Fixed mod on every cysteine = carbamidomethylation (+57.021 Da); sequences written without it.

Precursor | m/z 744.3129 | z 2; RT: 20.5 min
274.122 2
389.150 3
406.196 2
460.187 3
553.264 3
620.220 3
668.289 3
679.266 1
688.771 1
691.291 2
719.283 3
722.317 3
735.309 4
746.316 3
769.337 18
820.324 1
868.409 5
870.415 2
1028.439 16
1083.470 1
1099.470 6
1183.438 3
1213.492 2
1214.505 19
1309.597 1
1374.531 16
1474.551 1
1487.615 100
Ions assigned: {"1487.615": "prec", "1214.505": "y11", "769.337": "y7", "1374.531": "y12", "1028.439": "y9", "1099.470": "y10", "868.409": "y8", "735.309": "prec-H2O^2", "553.264": "y5", "668.289": "y6", "389.150": "b3", "460.187": "b4", "719.283": "b6", "620.220": "b5", "691.291": "a6", "274.122": "b2", "406.196": "y4", "679.266": "y12-NH3^2", "820.324": "b7"}
Best candidate: LCDACVTDFDGSK - 99%
Calculated monoisotopic mass: 1486.6068 Da
Cleavages seen: 9 of 12

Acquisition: The sample under study is from Phytophthora nicotianae. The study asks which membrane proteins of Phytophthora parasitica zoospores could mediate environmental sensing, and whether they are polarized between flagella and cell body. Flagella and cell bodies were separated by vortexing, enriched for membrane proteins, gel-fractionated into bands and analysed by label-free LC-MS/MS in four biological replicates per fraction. The sample: material: zoospore cell body membrane fraction; time: zoospore stage; medium: V8 liquid medium, then 2% water agar for 7 days, zoospores released in water; extract: membrane-enriched (Mem-PER), SDS-PAGE gel band in-gel tryptic digest. The proteins had been digested by trypsin. Spectra from timsTOF Pro.